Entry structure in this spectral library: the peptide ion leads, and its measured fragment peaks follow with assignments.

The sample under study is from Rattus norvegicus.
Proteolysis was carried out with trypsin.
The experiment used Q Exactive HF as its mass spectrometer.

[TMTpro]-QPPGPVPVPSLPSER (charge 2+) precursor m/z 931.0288
110.071,3
138.055,4
155.082,1 (int(PG))
169.134,2
175.119,4 (y1)
204.087,2
230.170,3
233.180,2
248.194,1
252.135,1 (int(PPG))
305.215,5 (intact tag)
322.241,2
323.208,2
323.225,4
351.203,2 (int(PGPV))
404.283,1
405.278,8 (a1)
420.261,3
433.273,35 (b1)
448.256,4 (int(PPGPV))
451.320,2
471.220,2 (y4-NH3)
488.247,3 (y4)
503.352,2
530.328,2 (b2)
616.383,3
644.378,3
684.403,2 (b4)
731.482,1
768.390,1 (y7-NH3)
785.416,10 (y7)
802.519,2
880.522,3 (b6)
941.548,1
942.549,1
981.537,19 (y9)
1076.647,2 (b8)
1080.606,1 (y10)
1177.661,5 (y11)
1234.681,9 (y12)
1254.674,2
1272.691,1
1331.734,17 (y13)
1410.774,6 (y14-H2O)
1412.764,3
1428.786,100 (y14)
1556.844,1
1629.876,2
1632.895,1
1683.893,2
1687.906,4
1700.918,10
1705.934,26
1844.032,4
1861.060,22 (prec)
Posterior probability: 0.99

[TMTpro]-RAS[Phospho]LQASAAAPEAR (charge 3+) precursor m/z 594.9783
110.071,71
112.087,9 (imm R-NH3)
136.062,12
136.075,14
158.092,13 (y1-NH3)
167.081,20
175.119,53 (y1)
181.097,8
199.108,13
227.102,20
230.170,33
233.180,9
246.156,55 (y2)
248.194,15
272.103,12
298.139,10 (int(APE))
302.113,10
305.214,42 (intact tag)
323.225,34
348.256,59
357.732,14 (b4-H3PO4 2+)
364.791,8
366.267,13
388.287,40
392.244,15
451.319,47
455.224,16 (y4-NH3)
461.305,10
462.767,8
472.251,13 (y4)
522.356,10
562.028,14
568.034,12
571.832,12 (b9-H3PO4 2+)
601.374,39 (b3-H3PO4)
607.350,15 (b10-H3PO4 2+)
614.324,19 (y6)
669.436,18
685.363,15 (y7)
686.463,12
690.370,13
772.394,25 (y8)
842.516,12 (b5-H3PO4)
843.430,34 (y9)
971.490,18 (y10)
1036.627,14
1084.576,9 (y11)
1123.690,9
1311.671,10 (b10)
1397.730,18
1439.789,12 (b12-H3PO4)
1507.776,9
1510.805,12
1523.934,23
1524.805,60
1526.952,24
1527.814,96
1544.817,16
1544.964,15
1547.830,18
1553.802,19
1666.919,17
1684.938,100
1702.945,46
Posterior probability: 0.99

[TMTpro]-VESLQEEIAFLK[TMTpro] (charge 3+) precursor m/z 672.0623
120.081,17 (imm F)
157.134,2 (int(IA-CO))
185.129,3 (int(IA))
191.118,4 (int(AF-CO))
197.129,2
213.087,3
215.139,2 (int(EI-CO))
219.113,2 (int(AF))
230.114,2 (int(QE-CO))
230.170,7
231.098,3 (int(EE-CO))
233.165,3
233.180,2
240.098,3 (int(QE-H2O))
241.082,15 (int(EE-H2O))
242.150,5 (int(LQ))
243.134,2 (int(EI))
258.109,20 (int(QE))
259.093,21 (int(EE))
305.215,6 (intact tag)
326.171,2
352.114,3
354.166,3 (int(EEI-H2O))
369.141,5 (int(QEE-H2O))
370.125,3
372.177,2 (int(EEI))
376.288,2 (a1)
387.151,8 (int(QEE))
388.288,3
404.283,12 (b1)
450.317,4
451.320,80 (y1)
486.770,2
495.274,2
533.326,17 (b2)
551.291,2
563.402,3
564.404,60 (y2)
602.347,26 (b3-H2O)
619.355,4
620.358,62 (b3)
687.436,4
705.447,13 (a4)
710.471,3
711.473,54 (y3)
715.432,31 (b4-H2O)
732.440,4
733.442,100 (b4)
750.469,6
781.508,2
782.510,42 (y4)
833.505,4 (a5)
843.489,3 (b5-H2O)
860.500,3
861.500,75 (b5)
895.594,7 (y5)
962.549,2 (a6)
973.518,4 (b6-NH3)
990.543,61 (b6)
1091.592,6 (a7)
1102.562,3 (b7-NH3)
1119.586,78 (b7)
1232.669,5 (b8)
1303.711,4 (b9)
Posterior probability: 0.99

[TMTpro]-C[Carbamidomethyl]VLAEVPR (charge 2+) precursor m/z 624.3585
112.087,2 (imm R-NH3)
140.082,1
158.093,1 (y1-NH3)
175.119,5 (y1)
212.139,1
230.170,2
255.145,9 (y2-NH3)
272.172,8 (y2)
305.215,1 (intact tag)
339.202,2
354.214,1 (y3-NH3)
371.240,11 (y3)
374.721,1
437.250,1 (a1)
465.245,4 (b1)
500.283,1 (y4)
536.318,1 (a2)
564.314,7 (b2)
571.320,2 (y5)
677.398,7 (b3)
684.404,4 (y6)
717.342,1
722.356,1
748.435,8 (b4)
783.472,4 (y7)
816.409,2
819.423,1
821.426,1
849.482,2 (a5)
877.477,18 (b5)
943.503,2
948.552,1 (a6)
976.546,5 (b6)
1001.580,1
1015.538,3
1018.547,5
1069.547,4
1073.562,4
1075.567,4
1086.573,77
1092.591,100
1114.566,3
1117.578,7
1121.589,2
1247.710,74 (prec)
Posterior probability: 0.99